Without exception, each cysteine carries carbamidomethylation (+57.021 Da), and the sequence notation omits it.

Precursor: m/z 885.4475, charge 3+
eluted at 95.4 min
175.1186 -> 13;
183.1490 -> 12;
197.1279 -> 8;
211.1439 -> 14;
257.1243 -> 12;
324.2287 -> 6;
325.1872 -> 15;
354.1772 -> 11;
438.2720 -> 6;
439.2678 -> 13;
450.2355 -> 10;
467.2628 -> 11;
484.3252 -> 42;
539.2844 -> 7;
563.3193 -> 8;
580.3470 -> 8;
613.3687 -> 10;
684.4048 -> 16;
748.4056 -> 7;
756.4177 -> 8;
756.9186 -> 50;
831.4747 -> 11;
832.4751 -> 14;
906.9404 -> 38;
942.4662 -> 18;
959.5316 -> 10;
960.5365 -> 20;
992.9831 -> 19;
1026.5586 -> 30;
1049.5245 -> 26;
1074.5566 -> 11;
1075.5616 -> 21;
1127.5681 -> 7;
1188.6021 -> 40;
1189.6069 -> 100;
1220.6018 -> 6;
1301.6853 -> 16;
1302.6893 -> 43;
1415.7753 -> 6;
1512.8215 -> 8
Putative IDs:
1) LTADGVLTAPQCTHYPLAEAADAIR, 90%
Chemical formula: C115H184N32O38S; Monoisotopic mass: 2653.3170 Da; Precursor mass error: +1.4 ppm; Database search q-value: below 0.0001; Stretches of unproven order: L1-T2, A3-D4, G5-V6, P10-Y15, P16-I24
What each peak is: 175.1186 y1+; 1026.5586 y10+; 906.9404 y16++; 942.4662 y17++; 992.9831 y18++; 1049.5245 y19++; 1127.5681 y21++; 1220.6018 y23++; 197.1279 b2-H2O+; 539.2844 b6-H2O+
Apparently also in the isolation window: AANPLINDQFAEPLVR/2 at m/z 884.47, with 257.1243 b3+; 354.1772 b4+; 467.2628 b5+; 484.3252 y4+; 580.3470 b6+; 613.3687 y5+; 684.4048 y6+; 831.4747 y7+; 959.5316 y8+; 1074.5566 y9+; 1188.6021 y10+; 1301.6853 y11+

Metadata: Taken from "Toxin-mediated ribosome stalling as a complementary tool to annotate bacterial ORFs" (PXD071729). Species sampled: Mycobacterium tuberculosis H37Rv. Protein cleavage by trypsin. Instrument = Orbitrap Eclipse.